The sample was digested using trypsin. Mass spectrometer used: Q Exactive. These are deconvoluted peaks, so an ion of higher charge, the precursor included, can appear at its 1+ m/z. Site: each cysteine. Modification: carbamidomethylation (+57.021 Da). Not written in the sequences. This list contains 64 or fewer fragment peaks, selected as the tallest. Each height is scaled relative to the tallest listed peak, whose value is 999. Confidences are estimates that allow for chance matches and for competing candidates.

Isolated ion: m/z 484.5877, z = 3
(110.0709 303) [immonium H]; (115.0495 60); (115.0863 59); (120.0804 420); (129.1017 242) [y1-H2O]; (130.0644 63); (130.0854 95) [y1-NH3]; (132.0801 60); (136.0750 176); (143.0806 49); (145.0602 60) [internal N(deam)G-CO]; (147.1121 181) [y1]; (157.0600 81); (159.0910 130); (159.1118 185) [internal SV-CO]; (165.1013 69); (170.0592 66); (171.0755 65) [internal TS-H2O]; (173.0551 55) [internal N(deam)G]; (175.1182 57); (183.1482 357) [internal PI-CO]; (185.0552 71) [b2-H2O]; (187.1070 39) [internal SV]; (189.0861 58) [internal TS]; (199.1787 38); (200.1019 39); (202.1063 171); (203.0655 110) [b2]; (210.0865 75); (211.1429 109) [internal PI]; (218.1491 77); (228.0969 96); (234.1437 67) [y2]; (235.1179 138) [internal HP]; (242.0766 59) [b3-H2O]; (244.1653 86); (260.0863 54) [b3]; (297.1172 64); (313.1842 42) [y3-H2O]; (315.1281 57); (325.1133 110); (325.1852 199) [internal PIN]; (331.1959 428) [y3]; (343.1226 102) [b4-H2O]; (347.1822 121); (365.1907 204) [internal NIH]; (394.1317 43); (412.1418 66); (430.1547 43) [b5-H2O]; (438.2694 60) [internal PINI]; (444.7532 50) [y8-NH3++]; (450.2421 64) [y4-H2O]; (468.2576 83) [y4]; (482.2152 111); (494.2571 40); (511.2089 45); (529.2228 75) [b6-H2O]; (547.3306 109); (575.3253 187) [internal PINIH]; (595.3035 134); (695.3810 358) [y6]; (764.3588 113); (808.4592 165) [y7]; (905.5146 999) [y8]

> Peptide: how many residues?
14 residues in total.

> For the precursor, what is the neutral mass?
The calculation (m/z − 1.00728) × 3 returns 1450.741 Da.

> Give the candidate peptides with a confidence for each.
SN(deam)GTSVPINIHPSK 98%